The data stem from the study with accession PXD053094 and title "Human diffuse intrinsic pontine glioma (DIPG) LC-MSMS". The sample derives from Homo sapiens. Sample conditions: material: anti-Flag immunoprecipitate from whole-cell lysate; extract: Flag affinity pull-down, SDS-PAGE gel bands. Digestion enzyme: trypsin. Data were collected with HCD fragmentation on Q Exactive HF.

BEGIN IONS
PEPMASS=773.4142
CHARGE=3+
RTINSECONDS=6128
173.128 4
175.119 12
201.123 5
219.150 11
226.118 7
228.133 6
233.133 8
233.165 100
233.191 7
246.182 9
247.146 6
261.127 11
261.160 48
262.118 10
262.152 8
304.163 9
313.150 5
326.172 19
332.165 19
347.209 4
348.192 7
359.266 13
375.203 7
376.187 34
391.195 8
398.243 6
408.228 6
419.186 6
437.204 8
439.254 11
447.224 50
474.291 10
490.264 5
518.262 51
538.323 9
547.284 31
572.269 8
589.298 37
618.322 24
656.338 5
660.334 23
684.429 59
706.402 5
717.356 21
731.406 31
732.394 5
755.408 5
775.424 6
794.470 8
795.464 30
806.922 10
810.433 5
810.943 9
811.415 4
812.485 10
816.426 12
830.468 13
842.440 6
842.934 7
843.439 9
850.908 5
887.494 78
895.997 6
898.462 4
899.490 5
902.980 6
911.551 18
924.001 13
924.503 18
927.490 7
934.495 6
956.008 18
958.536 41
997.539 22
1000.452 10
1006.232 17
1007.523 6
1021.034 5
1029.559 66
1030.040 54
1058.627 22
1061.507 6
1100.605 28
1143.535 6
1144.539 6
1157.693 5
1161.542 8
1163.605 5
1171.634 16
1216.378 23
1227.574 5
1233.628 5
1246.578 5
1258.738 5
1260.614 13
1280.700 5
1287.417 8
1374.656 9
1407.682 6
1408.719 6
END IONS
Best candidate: no peptide assigned